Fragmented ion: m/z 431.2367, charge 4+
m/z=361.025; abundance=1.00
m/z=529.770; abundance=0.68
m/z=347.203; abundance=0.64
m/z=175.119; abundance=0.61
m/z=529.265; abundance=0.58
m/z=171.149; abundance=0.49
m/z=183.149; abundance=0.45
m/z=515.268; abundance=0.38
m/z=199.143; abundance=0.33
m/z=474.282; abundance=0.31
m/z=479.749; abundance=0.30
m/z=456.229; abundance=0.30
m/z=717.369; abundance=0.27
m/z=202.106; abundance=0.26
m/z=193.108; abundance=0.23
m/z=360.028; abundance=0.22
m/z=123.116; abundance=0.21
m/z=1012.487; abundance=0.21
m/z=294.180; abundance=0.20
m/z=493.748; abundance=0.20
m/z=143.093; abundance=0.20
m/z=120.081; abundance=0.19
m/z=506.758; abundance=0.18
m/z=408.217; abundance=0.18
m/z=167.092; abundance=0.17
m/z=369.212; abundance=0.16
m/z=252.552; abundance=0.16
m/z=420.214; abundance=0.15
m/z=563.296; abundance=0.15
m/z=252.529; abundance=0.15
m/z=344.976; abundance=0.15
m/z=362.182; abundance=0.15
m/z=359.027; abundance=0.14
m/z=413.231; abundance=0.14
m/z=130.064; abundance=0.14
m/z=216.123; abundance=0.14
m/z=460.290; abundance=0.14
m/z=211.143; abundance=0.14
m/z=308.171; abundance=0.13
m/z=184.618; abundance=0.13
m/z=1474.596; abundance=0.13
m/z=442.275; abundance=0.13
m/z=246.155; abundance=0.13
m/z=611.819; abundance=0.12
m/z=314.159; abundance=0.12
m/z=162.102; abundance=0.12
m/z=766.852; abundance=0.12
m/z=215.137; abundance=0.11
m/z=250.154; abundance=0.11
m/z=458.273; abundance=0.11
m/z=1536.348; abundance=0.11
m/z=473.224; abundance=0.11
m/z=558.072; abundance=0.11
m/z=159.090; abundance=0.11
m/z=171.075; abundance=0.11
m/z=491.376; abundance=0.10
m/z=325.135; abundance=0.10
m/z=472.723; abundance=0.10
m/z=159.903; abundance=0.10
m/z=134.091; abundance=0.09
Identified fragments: 175.12 is y1 +R, 474.28 is y3 +WL, 717.37 is y5 +QD, 456.23 is y6++ +H(cam), 1012.49 is y7 +T, 506.76 is y7++, 563.30 is y8++ +I, 611.82 is y9++ +P, 408.22 is y9+++, 199.14 is b2 +VV, 369.21 is b4-H2O, 171.15 is a2, 159.09 is imm(W)
Best candidate: VVSTLPITH(cam)QDWLR (fair, 75%); alternatively anything else (speculative, 25%)
Precursor neutral mass: 1720.918 Da

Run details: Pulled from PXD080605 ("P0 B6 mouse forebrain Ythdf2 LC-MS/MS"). The sample was sourced from Mus musculus. The sample: strain: C57BL/6; material: forebrain; time: postnatal day 0; genotype: wild type; treatment: Ythdf2 antibody pull-down; extract: co-immunoprecipitation, in-gel digest. Digestion enzyme: trypsin. Run on Q Exactive Plus, fragmented with HCD.